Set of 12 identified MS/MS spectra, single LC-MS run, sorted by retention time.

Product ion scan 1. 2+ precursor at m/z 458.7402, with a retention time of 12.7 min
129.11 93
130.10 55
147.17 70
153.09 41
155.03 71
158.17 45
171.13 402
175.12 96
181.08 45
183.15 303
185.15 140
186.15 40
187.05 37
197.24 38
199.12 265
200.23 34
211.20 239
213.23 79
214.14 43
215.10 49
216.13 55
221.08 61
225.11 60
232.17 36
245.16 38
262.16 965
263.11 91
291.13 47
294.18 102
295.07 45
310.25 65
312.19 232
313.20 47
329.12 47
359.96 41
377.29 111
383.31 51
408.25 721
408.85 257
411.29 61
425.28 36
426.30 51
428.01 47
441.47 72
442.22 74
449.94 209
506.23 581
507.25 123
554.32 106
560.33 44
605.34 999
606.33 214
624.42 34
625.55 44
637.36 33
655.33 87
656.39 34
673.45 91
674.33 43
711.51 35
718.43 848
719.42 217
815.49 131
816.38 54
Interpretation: TPLVEDSR (99%)
From protein: Small acid-soluble spore protein alpha/beta type (Ccel_1444, B8I1X2) | Protein positions: 6-13 | Precursor neutral mass: 915.466 Da
Labelled peaks:
129.11 93 none
130.10 55 none
147.17 70 none
153.09 41 none
155.03 71 none
158.17 45 y1-NH3
171.13 402 a2
175.12 96 y1
181.08 45 b2-H2O
183.15 303 none
185.15 140 none
186.15 40 none
187.05 37 none
197.24 38 none
199.12 265 b2
200.23 34 none
211.20 239 none
213.23 79 none
214.14 43 none
215.10 49 none
216.13 55 none
221.08 61 none
225.11 60 none
232.17 36 none
245.16 38 none
262.16 965 y2
263.11 91 none
291.13 47 none
294.18 102 b3-H2O
295.07 45 none
310.25 65 none
312.19 232 b3
313.20 47 none
329.12 47 none
359.96 41 none
377.29 111 y3
383.31 51 a4
408.25 721 y7 2+
408.85 257 none
411.29 61 b4
425.28 36 none
426.30 51 none
428.01 47 none
441.47 72 none
442.22 74 none
449.94 209 p-H2O 2+
506.23 581 y4
507.25 123 y4 M+1
554.32 106 none
560.33 44 none
605.34 999 y5
606.33 214 y5 M+1
624.42 34 none
625.55 44 none
637.36 33 b6-H2O
655.33 87 b6
656.39 34 b6 M+1
673.45 91 none
674.33 43 none
711.51 35 none
718.43 848 y6
719.42 217 y6 M+1
815.49 131 y7
816.38 54 y7 M+1

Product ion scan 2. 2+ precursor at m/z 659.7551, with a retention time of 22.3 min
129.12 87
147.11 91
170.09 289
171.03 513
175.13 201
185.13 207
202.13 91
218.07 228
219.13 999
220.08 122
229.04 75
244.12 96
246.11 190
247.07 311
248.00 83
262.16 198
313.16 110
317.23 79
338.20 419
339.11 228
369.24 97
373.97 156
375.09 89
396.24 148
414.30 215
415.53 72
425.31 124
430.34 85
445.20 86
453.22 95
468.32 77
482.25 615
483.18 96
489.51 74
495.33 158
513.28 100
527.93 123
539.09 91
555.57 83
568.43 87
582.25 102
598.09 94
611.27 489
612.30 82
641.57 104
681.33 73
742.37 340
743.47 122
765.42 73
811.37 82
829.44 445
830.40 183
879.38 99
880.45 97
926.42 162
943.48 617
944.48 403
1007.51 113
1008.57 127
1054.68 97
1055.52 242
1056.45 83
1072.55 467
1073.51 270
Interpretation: DMENSMEGYSR (99%)
From protein: Chromosome partition protein Smc (smc, B8I7R8) | Protein positions: 498-508 | Precursor neutral mass: 1317.496 Da
Labelled peaks:
129.12 87 none
147.11 91 none
170.09 289 none
171.03 513 none
175.13 201 y1
185.13 207 none
202.13 91 none
218.07 228 none
219.13 999 a2
220.08 122 none
229.04 75 b2-H2O
244.12 96 y2-H2O
246.11 190 none
247.07 311 b2
248.00 83 none
262.16 198 y2
313.16 110 none
317.23 79 none
338.20 419 none
339.11 228 none
369.24 97 none
373.97 156 none
375.09 89 none
396.24 148 none
414.30 215 none
415.53 72 none
425.31 124 y3
430.34 85 none
445.20 86 none
453.22 95 none
468.32 77 none
482.25 615 y4
483.18 96 y4 M+1
489.51 74 none
495.33 158 none
513.28 100 none
527.93 123 none
539.09 91 none
555.57 83 none
568.43 87 none
582.25 102 none
598.09 94 none
611.27 489 y5
612.30 82 y5 M+1
641.57 104 none
681.33 73 none
742.37 340 y6
743.47 122 y6 M+1
765.42 73 none
811.37 82 y7-H2O
829.44 445 y7
830.40 183 y7 M+1
879.38 99 none
880.45 97 none
926.42 162 y8-NH3
943.48 617 y8
944.48 403 y8 M+1
1007.51 113 none
1008.57 127 none
1054.68 97 none
1055.52 242 none
1056.45 83 none
1072.55 467 y9
1073.51 270 y9 M+1

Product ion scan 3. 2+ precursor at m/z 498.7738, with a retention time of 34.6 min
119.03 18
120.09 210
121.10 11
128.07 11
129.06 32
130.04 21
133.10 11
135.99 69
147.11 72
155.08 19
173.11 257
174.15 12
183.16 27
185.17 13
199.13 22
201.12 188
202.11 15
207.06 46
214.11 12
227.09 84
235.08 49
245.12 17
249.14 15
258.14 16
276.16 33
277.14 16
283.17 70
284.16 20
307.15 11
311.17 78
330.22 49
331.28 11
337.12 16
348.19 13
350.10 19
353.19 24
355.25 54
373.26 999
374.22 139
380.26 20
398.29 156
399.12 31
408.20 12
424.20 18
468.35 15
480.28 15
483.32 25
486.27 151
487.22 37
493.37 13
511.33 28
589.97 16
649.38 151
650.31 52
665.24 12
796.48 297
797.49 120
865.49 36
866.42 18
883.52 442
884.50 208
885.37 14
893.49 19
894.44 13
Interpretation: ISFYIPEK (99%)
From protein: PsbP C-terminal domain-containing protein (Ccel_1884, B8I389) | Protein positions: 199-206 | Precursor neutral mass: 995.533 Da
Labelled peaks:
119.03 18 none
120.09 210 Imm-F
121.10 11 none
128.07 11 none
129.06 32 y1-H2O
130.04 21 none
133.10 11 none
135.99 69 Imm-Y
147.11 72 y1
155.08 19 none
173.11 257 a2
174.15 12 none
183.16 27 b2-H2O
185.17 13 none
199.13 22 none
201.12 188 b2
202.11 15 none
207.06 46 none
214.11 12 none
227.09 84 none
235.08 49 none
245.12 17 none
249.14 15 none
258.14 16 none
276.16 33 y2
277.14 16 none
283.17 70 none
284.16 20 none
307.15 11 none
311.17 78 none
330.22 49 b3-H2O
331.28 11 none
337.12 16 none
348.19 13 none
350.10 19 none
353.19 24 none
355.25 54 y3-H2O
373.26 999 y3
374.22 139 y3 M+1
380.26 20 none
398.29 156 none
399.12 31 none
408.20 12 none
424.20 18 none
468.35 15 none
480.28 15 none
483.32 25 a4
486.27 151 y4
487.22 37 y4 M+1
493.37 13 none
511.33 28 b4
589.97 16 none
649.38 151 y5
650.31 52 y5 M+1
665.24 12 none
796.48 297 y6
797.49 120 y6 M+1
865.49 36 y7-H2O
866.42 18 none
883.52 442 y7
884.50 208 y7 M+1
885.37 14 none
893.49 19 none
894.44 13 none

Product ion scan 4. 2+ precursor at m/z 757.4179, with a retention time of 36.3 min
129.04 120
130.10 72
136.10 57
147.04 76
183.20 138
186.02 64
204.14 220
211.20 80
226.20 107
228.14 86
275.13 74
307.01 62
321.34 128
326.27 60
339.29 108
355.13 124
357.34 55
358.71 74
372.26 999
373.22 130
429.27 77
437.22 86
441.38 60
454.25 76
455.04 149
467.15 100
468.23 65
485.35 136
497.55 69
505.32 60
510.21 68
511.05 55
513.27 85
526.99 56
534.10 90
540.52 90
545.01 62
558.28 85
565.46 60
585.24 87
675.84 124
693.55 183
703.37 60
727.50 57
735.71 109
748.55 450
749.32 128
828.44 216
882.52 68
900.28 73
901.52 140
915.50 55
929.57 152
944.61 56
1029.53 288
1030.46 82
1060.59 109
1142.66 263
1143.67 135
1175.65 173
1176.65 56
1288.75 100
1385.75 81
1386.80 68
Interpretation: KPLDMTTLELPAGK (99%)
From protein: NUDIX hydrolase (Ccel_1753, B8I2W1) | Protein positions: 64-77 | Precursor neutral mass: 1512.821 Da
Labelled peaks:
129.04 120 y1-H2O
130.10 72 none
136.10 57 none
147.04 76 y1
183.20 138 none
186.02 64 none
204.14 220 y2
211.20 80 none
226.20 107 b2
228.14 86 none
275.13 74 y3
307.01 62 none
321.34 128 b3-H2O
326.27 60 none
339.29 108 b3
355.13 124 none
357.34 55 none
358.71 74 none
372.26 999 y4
373.22 130 y4 M+1
429.27 77 none
437.22 86 b4-NH3
441.38 60 none
454.25 76 b4
455.04 149 none
467.15 100 none
468.23 65 none
485.35 136 y5
497.55 69 none
505.32 60 none
510.21 68 none
511.05 55 none
513.27 85 none
526.99 56 none
534.10 90 none
540.52 90 none
545.01 62 none
558.28 85 none
565.46 60 none
585.24 87 b5
675.84 124 none
693.55 183 y13 2+
703.37 60 none
727.50 57 y7
735.71 109 none
748.55 450 p-H2O 2+
749.32 128 none
828.44 216 y8
882.52 68 b8-H2O
900.28 73 none
901.52 140 none
915.50 55 none
929.57 152 y9
944.61 56 none
1029.53 288 b9
1030.46 82 b9 M+1
1060.59 109 y10
1142.66 263 b10
1143.67 135 b10 M+1
1175.65 173 y11
1176.65 56 y11 M+1
1288.75 100 y12
1385.75 81 y13
1386.80 68 y13 M+1

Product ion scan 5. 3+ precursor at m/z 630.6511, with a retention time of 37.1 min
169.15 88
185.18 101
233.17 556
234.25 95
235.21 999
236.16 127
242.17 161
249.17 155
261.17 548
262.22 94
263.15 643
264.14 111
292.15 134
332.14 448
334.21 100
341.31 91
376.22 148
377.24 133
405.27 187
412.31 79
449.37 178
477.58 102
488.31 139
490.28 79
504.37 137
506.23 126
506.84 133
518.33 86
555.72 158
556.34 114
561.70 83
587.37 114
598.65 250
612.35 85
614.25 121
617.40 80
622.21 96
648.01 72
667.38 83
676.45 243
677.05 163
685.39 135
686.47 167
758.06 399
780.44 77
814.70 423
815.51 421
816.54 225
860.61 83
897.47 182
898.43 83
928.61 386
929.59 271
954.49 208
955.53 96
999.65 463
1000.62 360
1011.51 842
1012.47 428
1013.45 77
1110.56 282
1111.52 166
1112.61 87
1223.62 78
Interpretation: YVLYGALVGGPDASDQHK (99%)
From protein: Glucanase (cel9P, Q0PRM9) | Protein positions: 470-487 | Precursor neutral mass: 1888.931 Da
Labelled peaks:
169.15 88 none
185.18 101 none
233.17 556 none
234.25 95 none
235.21 999 a2
236.16 127 none
242.17 161 none
249.17 155 none
261.17 548 none
262.22 94 none
263.15 643 b2
264.14 111 none
292.15 134 none
332.14 448 none
334.21 100 none
341.31 91 none
376.22 148 b3
377.24 133 none
405.27 187 none
412.31 79 y3
449.37 178 y8 2+
477.58 102 none
488.31 139 b10-H2O 2+
490.28 79 none
504.37 137 none
506.23 126 y10 2+
506.84 133 none
518.33 86 none
555.72 158 y11 2+
556.34 114 none
561.70 83 none
587.37 114 none
598.65 250 none
612.35 85 y12 2+
614.25 121 y5
617.40 80 none
622.21 96 none
648.01 72 y13 2+
667.38 83 b6 or y6-H2O
676.45 243 y14 2+
677.05 163 none
685.39 135 y6
686.47 167 none
758.06 399 y15 2+
780.44 77 b7
814.70 423 y16 2+
815.51 421 none
816.54 225 none
860.61 83 none
897.47 182 y8
898.43 83 y8 M+1
928.61 386 none
929.59 271 none
954.49 208 y9
955.53 96 y9 M+1
999.65 463 none
1000.62 360 none
1011.51 842 y10
1012.47 428 y10 M+1
1013.45 77 none
1110.56 282 y11
1111.52 166 y11 M+1
1112.61 87 none
1223.62 78 y12

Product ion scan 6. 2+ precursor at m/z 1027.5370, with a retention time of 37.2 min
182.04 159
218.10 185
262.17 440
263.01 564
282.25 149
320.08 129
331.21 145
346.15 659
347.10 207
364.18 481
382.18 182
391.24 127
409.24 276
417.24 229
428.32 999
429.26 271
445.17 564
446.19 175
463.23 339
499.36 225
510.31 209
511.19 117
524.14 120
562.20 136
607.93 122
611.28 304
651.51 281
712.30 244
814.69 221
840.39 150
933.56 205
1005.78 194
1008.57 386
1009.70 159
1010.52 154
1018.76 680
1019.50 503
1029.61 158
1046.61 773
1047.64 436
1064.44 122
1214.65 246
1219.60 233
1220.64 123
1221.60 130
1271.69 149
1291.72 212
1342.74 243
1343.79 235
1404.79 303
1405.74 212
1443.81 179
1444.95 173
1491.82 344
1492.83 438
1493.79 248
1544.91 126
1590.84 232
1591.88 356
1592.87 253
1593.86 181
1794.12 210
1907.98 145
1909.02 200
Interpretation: [-17.0265]-QAAAGLRPANLPAGATTTFDK (99%)
From protein: Porin (DVU_0799, Q72DY0) | Protein positions: 226-246 | Precursor neutral mass: 2053.059 Da
Labelled peaks:
182.04 159 none
218.10 185 none
262.17 440 y2
263.01 564 none
282.25 149 none
320.08 129 none
331.21 145 none
346.15 659 none
347.10 207 none
364.18 481 b5-H2O
382.18 182 b5
391.24 127 y3-H2O
409.24 276 y3
417.24 229 none
428.32 999 none
429.26 271 none
445.17 564 none
446.19 175 none
463.23 339 none
499.36 225 none
510.31 209 y4
511.19 117 none
524.14 120 none
562.20 136 none
607.93 122 b13 2+
611.28 304 y5
651.51 281 b7
712.30 244 y6
814.69 221 none
840.39 150 y8
933.56 205 b10
1005.78 194 none
1008.57 386 y10
1009.70 159 y10 M+1
1010.52 154 none
1018.76 680 p-H2O 2+
1019.50 503 p-NH3 2+
1029.61 158 b11-NH3
1046.61 773 b11
1047.64 436 b11 M+1
1064.44 122 none
1214.65 246 b13
1219.60 233 none
1220.64 123 none
1221.60 130 none
1271.69 149 b14
1291.72 212 none
1342.74 243 b15
1343.79 235 b15 M+1
1404.79 303 none
1405.74 212 none
1443.81 179 b16
1444.95 173 b16 M+1
1491.82 344 none
1492.83 438 none
1493.79 248 none
1544.91 126 b17
1590.84 232 none
1591.88 356 none
1592.87 253 none
1593.86 181 none
1794.12 210 none
1907.98 145 b20
1909.02 200 b20 M+1

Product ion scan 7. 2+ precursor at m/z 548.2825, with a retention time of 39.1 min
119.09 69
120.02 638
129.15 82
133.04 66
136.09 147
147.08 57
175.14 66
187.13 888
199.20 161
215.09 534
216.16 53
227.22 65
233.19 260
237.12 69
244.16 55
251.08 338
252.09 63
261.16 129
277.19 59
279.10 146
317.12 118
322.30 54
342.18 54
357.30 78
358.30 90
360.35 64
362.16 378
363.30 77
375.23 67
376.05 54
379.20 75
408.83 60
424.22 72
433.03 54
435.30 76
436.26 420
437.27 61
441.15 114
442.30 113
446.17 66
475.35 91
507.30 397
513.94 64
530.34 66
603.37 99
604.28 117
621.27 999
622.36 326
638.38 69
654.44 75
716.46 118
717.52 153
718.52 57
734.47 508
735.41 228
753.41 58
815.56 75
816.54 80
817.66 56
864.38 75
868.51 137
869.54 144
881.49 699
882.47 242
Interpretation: DVFLNAGFGR (99%)
From protein: Binding-protein-dependent transport systems inner membrane component (Ccel_2110, B8I422) | Protein positions: 59-68 | Precursor neutral mass: 1094.550 Da
Labelled peaks:
119.09 69 none
120.02 638 Imm-F
129.15 82 none
133.04 66 none
136.09 147 none
147.08 57 none
175.14 66 y1
187.13 888 a2
199.20 161 none
215.09 534 b2
216.16 53 none
227.22 65 none
233.19 260 none
237.12 69 none
244.16 55 none
251.08 338 none
252.09 63 none
261.16 129 none
277.19 59 none
279.10 146 none
317.12 118 none
322.30 54 none
342.18 54 none
357.30 78 none
358.30 90 none
360.35 64 none
362.16 378 b3
363.30 77 b3 M+1
375.23 67 none
376.05 54 none
379.20 75 y3
408.83 60 none
424.22 72 none
433.03 54 none
435.30 76 none
436.26 420 y4
437.27 61 y4 M+1
441.15 114 y8 2+
442.30 113 none
446.17 66 none
475.35 91 b4
507.30 397 y5
513.94 64 none
530.34 66 none
603.37 99 y6-H2O
604.28 117 y6-NH3
621.27 999 y6
622.36 326 y6 M+1
638.38 69 none
654.44 75 none
716.46 118 none
717.52 153 b7
718.52 57 b7 M+1
734.47 508 y7
735.41 228 y7 M+1
753.41 58 none
815.56 75 none
816.54 80 none
817.66 56 none
864.38 75 none
868.51 137 none
869.54 144 none
881.49 699 y8
882.47 242 y8 M+1

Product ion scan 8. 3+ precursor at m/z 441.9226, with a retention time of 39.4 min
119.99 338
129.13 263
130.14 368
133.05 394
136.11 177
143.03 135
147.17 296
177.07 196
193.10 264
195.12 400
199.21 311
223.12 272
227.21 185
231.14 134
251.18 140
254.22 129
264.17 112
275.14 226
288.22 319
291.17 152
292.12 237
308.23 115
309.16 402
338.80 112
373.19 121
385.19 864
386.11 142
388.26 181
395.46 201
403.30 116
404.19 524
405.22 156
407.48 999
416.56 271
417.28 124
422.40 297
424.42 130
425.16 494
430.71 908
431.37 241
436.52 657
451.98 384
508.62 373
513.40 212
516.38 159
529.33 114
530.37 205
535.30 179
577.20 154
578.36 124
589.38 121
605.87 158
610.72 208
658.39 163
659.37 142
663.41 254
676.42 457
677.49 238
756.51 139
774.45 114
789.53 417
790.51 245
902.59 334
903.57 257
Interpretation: NGHILLFRPEK (99%)
From protein: Branched-chain-amino-acid aminotransferase (Ccel_1877, B8I382) | Protein positions: 80-90 | Precursor neutral mass: 1322.746 Da
Labelled peaks:
119.99 338 Imm-F
129.13 263 y1-H2O
130.14 368 y1-NH3
133.05 394 none
136.11 177 none
143.03 135 none
147.17 296 y1
177.07 196 none
193.10 264 none
195.12 400 none
199.21 311 none
223.12 272 none
227.21 185 none
231.14 134 none
251.18 140 none
254.22 129 none
264.17 112 none
275.14 226 none
288.22 319 none
291.17 152 b3-H2O
292.12 237 b3-NH3
308.23 115 none
309.16 402 b3
338.80 112 y5 2+
373.19 121 y3
385.19 864 y9 3+
386.11 142 none
388.26 181 none
395.46 201 y6 2+
403.30 116 none
404.19 524 y10 3+ or b4-H2O
405.22 156 none
407.48 999 none
416.56 271 none
417.28 124 none
422.40 297 b4
424.42 130 none
425.16 494 none
430.71 908 none
431.37 241 none
436.52 657 none
451.98 384 y7 2+
508.62 373 y8 2+
513.40 212 none
516.38 159 none
529.33 114 y4
530.37 205 none
535.30 179 b5
577.20 154 y9 2+
578.36 124 none
589.38 121 b10 2+
605.87 158 none
610.72 208 none
658.39 163 none
659.37 142 none
663.41 254 none
676.42 457 y5
677.49 238 y5 M+1
756.51 139 none
774.45 114 none
789.53 417 y6
790.51 245 y6 M+1
902.59 334 y7
903.57 257 none

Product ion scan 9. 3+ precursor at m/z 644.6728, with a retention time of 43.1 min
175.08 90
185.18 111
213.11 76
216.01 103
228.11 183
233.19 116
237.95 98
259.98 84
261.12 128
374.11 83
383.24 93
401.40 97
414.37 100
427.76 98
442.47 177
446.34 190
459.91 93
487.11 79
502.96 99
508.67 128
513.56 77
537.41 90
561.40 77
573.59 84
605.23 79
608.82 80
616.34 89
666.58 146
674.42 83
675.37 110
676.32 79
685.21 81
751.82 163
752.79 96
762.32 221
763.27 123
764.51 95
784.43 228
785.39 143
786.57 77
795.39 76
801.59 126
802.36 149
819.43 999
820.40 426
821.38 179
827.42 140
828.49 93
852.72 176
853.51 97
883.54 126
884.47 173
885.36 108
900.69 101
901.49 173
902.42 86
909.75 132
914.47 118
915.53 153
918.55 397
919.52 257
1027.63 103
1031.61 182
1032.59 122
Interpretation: INSSVDVSVLVGSNDGLTR (99%)
From protein: Ig-like, group 2 (Ccel_3406, B8I1Q9) | Protein positions: 784-802 | Precursor neutral mass: 1930.997 Da
Labelled peaks:
175.08 90 y1
185.18 111 none
213.11 76 none
216.01 103 none
228.11 183 b2
233.19 116 none
237.95 98 none
259.98 84 none
261.12 128 none
374.11 83 none
383.24 93 none
401.40 97 none
414.37 100 none
427.76 98 none
442.47 177 none
446.34 190 y4
459.91 93 y9 2+
487.11 79 none
502.96 99 none
508.67 128 none
513.56 77 none
537.41 90 none
561.40 77 y5
573.59 84 none
605.23 79 none
608.82 80 none
616.34 89 b6
666.58 146 none
674.42 83 none
675.37 110 y6
676.32 79 none
685.21 81 none
751.82 163 none
752.79 96 none
762.32 221 y7
763.27 123 y7 M+1
764.51 95 none
784.43 228 b8-H2O
785.39 143 none
786.57 77 none
795.39 76 none
801.59 126 none
802.36 149 b8 or y8-NH3
819.43 999 y8
820.40 426 y8 M+1
821.38 179 none
827.42 140 none
828.49 93 none
852.72 176 none
853.51 97 none
883.54 126 none
884.47 173 none
885.36 108 none
900.69 101 none
901.49 173 b9
902.42 86 b9 M+1
909.75 132 none
914.47 118 none
915.53 153 none
918.55 397 y9
919.52 257 y9 M+1
1027.63 103 none
1031.61 182 y10
1032.59 122 y10 M+1

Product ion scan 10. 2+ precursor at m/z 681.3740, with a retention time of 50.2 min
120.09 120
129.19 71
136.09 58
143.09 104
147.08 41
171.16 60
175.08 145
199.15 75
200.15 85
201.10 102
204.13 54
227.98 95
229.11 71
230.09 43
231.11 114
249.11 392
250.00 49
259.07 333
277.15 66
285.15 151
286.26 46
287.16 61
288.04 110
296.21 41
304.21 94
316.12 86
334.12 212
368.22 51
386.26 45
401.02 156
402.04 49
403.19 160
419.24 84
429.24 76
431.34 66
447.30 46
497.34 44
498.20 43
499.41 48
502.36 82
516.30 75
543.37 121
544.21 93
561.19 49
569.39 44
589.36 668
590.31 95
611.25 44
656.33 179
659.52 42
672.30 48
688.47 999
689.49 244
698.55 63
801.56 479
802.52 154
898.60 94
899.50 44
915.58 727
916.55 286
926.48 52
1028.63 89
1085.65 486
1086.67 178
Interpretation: EFGLNIVSVVER (99%)
From protein: Periplasmic solute binding protein (Ccel_1156, B8I013) | Protein positions: 207-218 | Precursor neutral mass: 1360.733 Da
Labelled peaks:
120.09 120 Imm-F
129.19 71 none
136.09 58 none
143.09 104 none
147.08 41 none
171.16 60 none
175.08 145 y1
199.15 75 none
200.15 85 none
201.10 102 none
204.13 54 none
227.98 95 none
229.11 71 none
230.09 43 none
231.11 114 none
249.11 392 a2
250.00 49 none
259.07 333 b2-H2O
277.15 66 b2
285.15 151 none
286.26 46 none
287.16 61 y2-NH3
288.04 110 none
296.21 41 none
304.21 94 y2
316.12 86 b3-H2O
334.12 212 b3
368.22 51 none
386.26 45 y3-NH3
401.02 156 none
402.04 49 none
403.19 160 y3
419.24 84 a4
429.24 76 b4-H2O
431.34 66 none
447.30 46 b4
497.34 44 none
498.20 43 none
499.41 48 none
502.36 82 y4
516.30 75 none
543.37 121 b5-H2O or y10 2+
544.21 93 none
561.19 49 b5
569.39 44 none
589.36 668 y5
590.31 95 y5 M+1
611.25 44 none
656.33 179 b6-H2O
659.52 42 none
672.30 48 none
688.47 999 y6
689.49 244 y6 M+1
698.55 63 none
801.56 479 y7
802.52 154 y7 M+1
898.60 94 y8-NH3
899.50 44 y8-NH3 M+1
915.58 727 y8
916.55 286 y8 M+1
926.48 52 none
1028.63 89 y9
1085.65 486 y10
1086.67 178 y10 M+1

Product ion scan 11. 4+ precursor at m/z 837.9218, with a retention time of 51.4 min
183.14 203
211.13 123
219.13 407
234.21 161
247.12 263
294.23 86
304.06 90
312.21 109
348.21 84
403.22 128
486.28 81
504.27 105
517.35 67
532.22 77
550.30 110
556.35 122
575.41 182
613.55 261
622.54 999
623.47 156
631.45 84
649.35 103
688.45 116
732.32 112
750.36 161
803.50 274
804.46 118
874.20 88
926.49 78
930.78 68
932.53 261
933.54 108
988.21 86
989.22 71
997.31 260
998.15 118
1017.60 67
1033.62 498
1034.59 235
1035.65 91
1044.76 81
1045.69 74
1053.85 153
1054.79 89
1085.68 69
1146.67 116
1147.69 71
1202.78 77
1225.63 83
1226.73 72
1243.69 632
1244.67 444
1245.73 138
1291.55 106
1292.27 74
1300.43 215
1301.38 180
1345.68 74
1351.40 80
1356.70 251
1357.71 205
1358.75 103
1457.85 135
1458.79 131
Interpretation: FVTSDVTPVAYFVEGHNEIPLTEDLNQVSK (99%)
From protein: Uncharacterized protein (Ccel_0297, B8I5A4) | Protein positions: 173-202 | Precursor neutral mass: 3347.658 Da
Labelled peaks:
183.14 203 none
211.13 123 none
219.13 407 a2
234.21 161 y2
247.12 263 b2
294.23 86 none
304.06 90 none
312.21 109 none
348.21 84 b3
403.22 128 none
486.28 81 none
504.27 105 none
517.35 67 y9 2+
532.22 77 b5-H2O
550.30 110 b5
556.35 122 none
575.41 182 y5
613.55 261 none
622.54 999 y11 2+
623.47 156 none
631.45 84 b6-H2O
649.35 103 b6
688.45 116 y6
732.32 112 b7-H2O
750.36 161 b7
803.50 274 y7
804.46 118 y7 M+1
874.20 88 none
926.49 78 none
930.78 68 none
932.53 261 y8
933.54 108 y8 M+1
988.21 86 b18-H2O 2+
989.22 71 none
997.31 260 b18 2+
998.15 118 none
1017.60 67 b10
1033.62 498 y9
1034.59 235 y9 M+1
1035.65 91 none
1044.76 81 b19-H2O 2+
1045.69 74 none
1053.85 153 b19 2+
1054.79 89 none
1085.68 69 none
1146.67 116 y10
1147.69 71 y10 M+1
1202.78 77 none
1225.63 83 y11-H2O
1226.73 72 none
1243.69 632 y11
1244.67 444 y11 M+1
1245.73 138 none
1291.55 106 none
1292.27 74 none
1300.43 215 y23 2+
1301.38 180 none
1345.68 74 none
1351.40 80 none
1356.70 251 y12
1357.71 205 y12 M+1
1358.75 103 none
1457.85 135 y26 2+
1458.79 131 none

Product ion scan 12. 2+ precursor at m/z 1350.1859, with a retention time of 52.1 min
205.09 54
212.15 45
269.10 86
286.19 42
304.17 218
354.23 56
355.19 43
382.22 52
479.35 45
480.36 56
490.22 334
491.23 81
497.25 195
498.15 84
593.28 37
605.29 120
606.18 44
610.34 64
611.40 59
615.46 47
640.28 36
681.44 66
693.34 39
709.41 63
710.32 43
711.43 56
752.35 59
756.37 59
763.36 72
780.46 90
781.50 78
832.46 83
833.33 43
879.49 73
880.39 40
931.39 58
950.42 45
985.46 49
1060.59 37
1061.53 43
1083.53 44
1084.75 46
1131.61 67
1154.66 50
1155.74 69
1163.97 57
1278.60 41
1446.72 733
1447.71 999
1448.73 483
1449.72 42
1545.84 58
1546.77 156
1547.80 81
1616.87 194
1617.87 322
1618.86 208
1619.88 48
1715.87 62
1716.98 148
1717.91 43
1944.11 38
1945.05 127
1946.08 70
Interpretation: GFVAPNGIDLVAVPAFAEVNIDGEER (99%)
From protein: Stage V sporulation protein S (Ccel_0689, B8I7R2) | Protein positions: 51-76 | Precursor neutral mass: 2698.357 Da
Labelled peaks:
205.09 54 b2
212.15 45 none
269.10 86 none
286.19 42 none
304.17 218 y2 or b3
354.23 56 none
355.19 43 none
382.22 52 none
479.35 45 none
480.36 56 none
490.22 334 y4
491.23 81 y4 M+1
497.25 195 none
498.15 84 none
593.28 37 none
605.29 120 y5
606.18 44 y5 M+1
610.34 64 none
611.40 59 none
615.46 47 a7
640.28 36 none
681.44 66 none
693.34 39 none
709.41 63 none
710.32 43 none
711.43 56 none
752.35 59 none
756.37 59 b8
763.36 72 none
780.46 90 none
781.50 78 none
832.46 83 y7
833.33 43 y7 M+1
879.49 73 none
880.39 40 none
931.39 58 y8
950.42 45 none
985.46 49 none
1060.59 37 y9
1061.53 43 none
1083.53 44 b11
1084.75 46 none
1131.61 67 y10
1154.66 50 b12
1155.74 69 none
1163.97 57 none
1278.60 41 y11
1446.72 733 y13
1447.71 999 none
1448.73 483 none
1449.72 42 none
1545.84 58 y14
1546.77 156 none
1547.80 81 none
1616.87 194 y15
1617.87 322 none
1618.86 208 none
1619.88 48 none
1715.87 62 y16
1716.98 148 none
1717.91 43 none
1944.11 38 y18
1945.05 127 none
1946.08 70 none

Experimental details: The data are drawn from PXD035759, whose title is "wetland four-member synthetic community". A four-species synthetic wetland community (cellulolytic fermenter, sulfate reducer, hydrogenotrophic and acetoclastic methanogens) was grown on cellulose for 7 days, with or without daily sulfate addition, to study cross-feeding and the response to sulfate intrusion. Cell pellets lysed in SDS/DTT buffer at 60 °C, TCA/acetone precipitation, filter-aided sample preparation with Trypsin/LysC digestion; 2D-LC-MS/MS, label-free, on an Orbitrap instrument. Experimental condition: organism: Ruminiclostridium cellulolyticum + Desulfovibrio vulgaris + Methanospirillum hungatei + Methanosaeta concilii; strain: H10 + Hildenborough + JF-1 + GP6; material: cells (quad-culture cell pellet); medium: modified VM medium with 10 g/L cellulose. Peptides were produced with trypsin as the protease. For these measurements the instrument was LTQ Orbitrap Elite and fragmentation was done by HCD. MS2 resolution: low (0.5 m/z tolerance).